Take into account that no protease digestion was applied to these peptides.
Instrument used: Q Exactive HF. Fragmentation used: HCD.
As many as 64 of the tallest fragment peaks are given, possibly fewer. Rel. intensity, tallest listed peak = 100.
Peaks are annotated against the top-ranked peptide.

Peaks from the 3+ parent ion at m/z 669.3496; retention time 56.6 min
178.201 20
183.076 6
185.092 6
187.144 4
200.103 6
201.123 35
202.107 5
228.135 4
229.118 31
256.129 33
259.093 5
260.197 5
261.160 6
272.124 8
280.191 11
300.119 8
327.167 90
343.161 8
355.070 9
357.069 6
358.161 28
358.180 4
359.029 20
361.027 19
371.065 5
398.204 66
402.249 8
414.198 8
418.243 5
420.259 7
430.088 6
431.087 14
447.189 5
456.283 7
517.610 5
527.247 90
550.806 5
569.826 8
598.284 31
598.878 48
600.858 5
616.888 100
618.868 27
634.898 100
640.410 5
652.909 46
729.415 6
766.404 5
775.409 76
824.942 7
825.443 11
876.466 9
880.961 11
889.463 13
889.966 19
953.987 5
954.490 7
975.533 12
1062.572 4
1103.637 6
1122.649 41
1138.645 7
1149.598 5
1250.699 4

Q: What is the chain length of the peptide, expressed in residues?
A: Length: 18 residues.

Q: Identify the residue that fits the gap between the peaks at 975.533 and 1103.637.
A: They sit 128.104 apart, and that matches lysine (K) (residue mass 128.095).

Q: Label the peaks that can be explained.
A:
187.144,y3^2
201.123,a2
229.118,b2
260.197,y2
300.119,int. PSD
358.161,b3
447.189,int. PSDF
766.404,y14-H2O^2
775.409,y14^2
824.942,y15^2
825.443,y15^2 13C
876.466,y8
889.463,y16^2
889.966,y16^2 13C
953.987,y17^2
954.490,y17^2 13C
975.533,y9
1103.637,y10
1250.699,y11

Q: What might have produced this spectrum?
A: VEEVPSDFKVSDAETLLK (very high)